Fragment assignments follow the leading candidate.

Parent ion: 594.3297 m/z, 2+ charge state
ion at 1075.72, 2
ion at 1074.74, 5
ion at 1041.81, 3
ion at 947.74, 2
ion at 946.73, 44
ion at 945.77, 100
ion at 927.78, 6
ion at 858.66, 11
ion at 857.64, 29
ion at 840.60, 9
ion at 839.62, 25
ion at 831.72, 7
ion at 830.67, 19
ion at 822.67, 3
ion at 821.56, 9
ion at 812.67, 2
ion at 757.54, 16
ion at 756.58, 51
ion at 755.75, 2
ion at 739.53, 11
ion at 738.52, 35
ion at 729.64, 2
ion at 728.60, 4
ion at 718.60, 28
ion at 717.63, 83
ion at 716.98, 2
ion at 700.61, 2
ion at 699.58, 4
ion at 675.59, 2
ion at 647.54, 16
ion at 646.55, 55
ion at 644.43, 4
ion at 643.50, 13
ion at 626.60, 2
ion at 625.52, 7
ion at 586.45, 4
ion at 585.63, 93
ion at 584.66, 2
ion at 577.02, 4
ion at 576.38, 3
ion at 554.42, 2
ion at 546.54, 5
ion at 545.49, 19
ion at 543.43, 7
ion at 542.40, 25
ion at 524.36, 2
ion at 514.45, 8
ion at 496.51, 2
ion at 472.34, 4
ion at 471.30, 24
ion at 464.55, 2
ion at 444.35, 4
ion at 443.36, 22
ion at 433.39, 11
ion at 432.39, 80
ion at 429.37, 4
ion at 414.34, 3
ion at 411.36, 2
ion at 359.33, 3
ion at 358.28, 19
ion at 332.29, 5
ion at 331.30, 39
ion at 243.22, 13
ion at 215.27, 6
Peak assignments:
331.30  y3
432.39  y4
545.49  y5
646.55  y6
717.63  y7
830.67  y8
945.77  y9
1074.74  y10
243.22  b2
358.28  b3
471.30  b4
542.40  b5
643.50  b6
756.58  b7
857.64  b8
1041.81  b10
414.34  y4-H2O
699.58  y7-H2O
812.67  y8-H2O
524.36  b5-H2O
625.52  b6-H2O
738.52  b7-H2O
839.62  b8-H2O
215.27  a2
443.36  a4
514.45  a5
728.60  a7
585.63  precursor-H2O²⁺
433.39  y4 13C
472.34  b4 13C
543.43  b5 13C
546.54  y5 13C
626.60  b6-H2O 13C
644.43  b6 13C
647.54  y6 13C
718.60  y7 13C
739.53  b7-H2O 13C
757.54  b7 13C
831.72  y8 13C
840.60  b8-H2O 13C
858.66  b8 13C
946.73  y9 13C
1075.72  y10 13C
Best candidate: LEDIATLTPSK, 0.99
Chemical formula: C52H90N12O19
Error: +0.3 ppm
Bonds covered: 9 of 10
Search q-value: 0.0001
Precursor neutral mass: 1186.645 Da
Order not shown by the fragments: P9-S10

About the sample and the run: The sample was prepared from Selaginella moellendorffii. The sample: run type: fraction series; material: green tissue; extract: native protein extract, size exclusion chromatography; fraction: SEC fraction 26. Cleavage enzyme: trypsin. MS/MS acquired on Orbitrap Fusion Lumos. Fragment tolerance: 0.5 m/z.